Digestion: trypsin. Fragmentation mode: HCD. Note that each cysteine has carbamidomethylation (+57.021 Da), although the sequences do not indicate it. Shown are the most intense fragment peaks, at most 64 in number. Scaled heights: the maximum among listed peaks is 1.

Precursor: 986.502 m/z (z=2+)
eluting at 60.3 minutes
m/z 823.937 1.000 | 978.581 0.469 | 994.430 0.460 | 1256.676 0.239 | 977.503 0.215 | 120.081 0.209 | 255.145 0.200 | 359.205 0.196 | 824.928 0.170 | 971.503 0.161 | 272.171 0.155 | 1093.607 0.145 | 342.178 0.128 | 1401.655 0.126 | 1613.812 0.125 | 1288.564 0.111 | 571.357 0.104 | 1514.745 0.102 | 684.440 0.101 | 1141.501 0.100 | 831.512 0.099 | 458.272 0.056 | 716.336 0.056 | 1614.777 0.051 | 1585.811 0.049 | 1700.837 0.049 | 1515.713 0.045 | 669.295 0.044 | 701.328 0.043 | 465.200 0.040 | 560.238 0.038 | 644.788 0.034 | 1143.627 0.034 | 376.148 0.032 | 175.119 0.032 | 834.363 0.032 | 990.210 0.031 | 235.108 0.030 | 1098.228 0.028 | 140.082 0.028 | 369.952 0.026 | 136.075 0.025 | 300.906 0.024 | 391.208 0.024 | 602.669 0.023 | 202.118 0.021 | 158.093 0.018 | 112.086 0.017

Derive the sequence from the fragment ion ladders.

The uncharged mass of the precursor at m/z 986.502 (2+) is 1970.989 Da.

Stepping through the y ions from the C-terminus, beginning from water plus a proton (19.018):
y1 175.119: +156.101 = R
y2 272.171: +97.052 = P
y3 359.205: +87.034 = S
y4 458.272: +99.067 = V
y5 571.357: +113.085 = L/I
y6 684.440: +113.083 = L/I
y7 831.512: +147.072 = F
y8 978.581: +147.069 = F
y9 1093.607: +115.026 = D
y10 1256.676: +163.069 = Y
The gap from the last y ion to the whole peptide (MH+) is 715.32, which corresponds to an open gap

b series read N-terminus first; origin at a proton (1.007):
b 560.238: +559.231 = an open gap
b 716.336: +156.098 = R
b 994.430: +278.094 = a gap consistent with D + Y, or F + M, or M + M(+15.99)
b 1141.501: +147.071 = F
b 1288.564: +147.063 = F
b 1401.655: +113.091 = L/I
b 1514.745: +113.090 = L/I
b 1613.812: +99.067 = V
b 1700.837: +87.025 = S
Taking water and the last b ion from MH+ leaves 253.15 = a gap consistent with P + R

Reading, N- to C-terminus: {559.231}RYDFFLLVSPR (unresolved stretches are given as masses). L stands for leucine or isoleucine, which have the same mass.

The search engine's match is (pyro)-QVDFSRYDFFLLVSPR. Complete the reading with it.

559.231 Da is (pyro)-QVDFS, whose residues add up to 559.228.
Its calculated mass is 1970.989 Da, and the precursor gives 1970.989.

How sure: 99%
Fragment annotation: 112.086 R-NH3 immonium; 120.081 F immonium; 136.075 Y immonium; 158.093 y1-NH3; 175.119 y1; 235.108 internal-FS; 255.145 y2-NH3; 272.171 y2; 342.178 y3-NH3; 359.205 y3; 391.208 internal-FSR; 458.272 y4; 560.238 b5; 571.357 y5; 644.788 b10++; 684.440 y6; 701.328 b11++; 716.336 b6; 823.937 y13++; 831.512 y7; 977.503 precursor-H2O++; 978.581 y8; 994.430 b8; 1093.607 y9; 1141.501 b9; 1256.676 y10; 1288.564 b10; 1401.655 b11; 1514.745 b12; 1585.811 a13; 1613.812 b13; 1700.837 b14